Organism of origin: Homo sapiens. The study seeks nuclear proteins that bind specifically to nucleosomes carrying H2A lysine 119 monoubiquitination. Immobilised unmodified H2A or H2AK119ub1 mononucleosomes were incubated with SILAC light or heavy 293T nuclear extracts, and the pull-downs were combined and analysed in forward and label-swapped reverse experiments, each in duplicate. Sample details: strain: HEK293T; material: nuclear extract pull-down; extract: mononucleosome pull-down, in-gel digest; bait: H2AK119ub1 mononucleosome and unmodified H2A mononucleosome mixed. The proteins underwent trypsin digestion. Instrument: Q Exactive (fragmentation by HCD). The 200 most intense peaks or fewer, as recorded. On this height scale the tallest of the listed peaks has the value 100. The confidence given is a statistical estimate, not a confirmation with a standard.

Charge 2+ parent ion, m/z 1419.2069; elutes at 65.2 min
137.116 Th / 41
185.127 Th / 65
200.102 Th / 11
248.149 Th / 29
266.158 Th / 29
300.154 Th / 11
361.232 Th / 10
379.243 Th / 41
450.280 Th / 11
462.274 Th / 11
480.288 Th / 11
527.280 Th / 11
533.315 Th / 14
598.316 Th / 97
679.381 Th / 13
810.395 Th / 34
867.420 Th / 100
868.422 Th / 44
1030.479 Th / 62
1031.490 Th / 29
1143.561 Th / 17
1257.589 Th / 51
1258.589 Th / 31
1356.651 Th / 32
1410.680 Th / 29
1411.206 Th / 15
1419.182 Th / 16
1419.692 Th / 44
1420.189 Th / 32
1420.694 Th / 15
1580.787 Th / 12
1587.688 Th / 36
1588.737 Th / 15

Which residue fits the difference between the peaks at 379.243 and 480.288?
Measured gap 101.045 versus residue mass 101.048: a match to threonine (T).

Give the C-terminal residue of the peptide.
R = arginine.

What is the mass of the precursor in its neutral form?
2836.399 Da, which is the difference m/z − 1.00728 multiplied by 2.

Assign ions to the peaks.
| m/z | ion |
|---|---|
| 185.127 | y1 |
| 200.102 | AQ internal |
| 248.149 | b2-H2O |
| 266.158 | b2 |
| 300.154 | y2 |
| 361.232 | b3-H2O |
| 379.243 | b3 |
| 462.274 | b4-H2O |
| 480.288 | b4 |
| 527.280 | y4 |
| 533.315 | b5-H2O |
| 598.316 | y5 |
| 679.381 | b6 |
| 810.395 | y7 |
| 867.420 | y8 |
| 868.422 | y8 13C |
| 1030.479 | y9 |
| 1031.490 | y9 13C |
| 1143.561 | y10 |
| 1257.589 | y11 |
| 1258.589 | y11 13C |
| 1356.651 | y12 |
| 1410.680 | b12 |
| 1580.787 | b14 |

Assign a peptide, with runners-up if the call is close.
EK[+8.0142]ITAQSIEELC[+57.0215]AVNLYGPDAQVDR[+10.0083]
Conf.: 99%
Other possibilities: n/a

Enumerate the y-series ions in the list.
y1, y2, y4, y5, y7, y8, y9, y10, y11 and y12.

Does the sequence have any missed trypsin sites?
Missed sites: 0.

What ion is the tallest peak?
The peak at m/z 867.420 is assigned to y8, which represents the last 8 residues (GPDAQVDR), charge 1+.

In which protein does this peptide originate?
DNA-dependent protein kinase catalytic subunit (PRKDC, P78527), residues 1421 to 1445.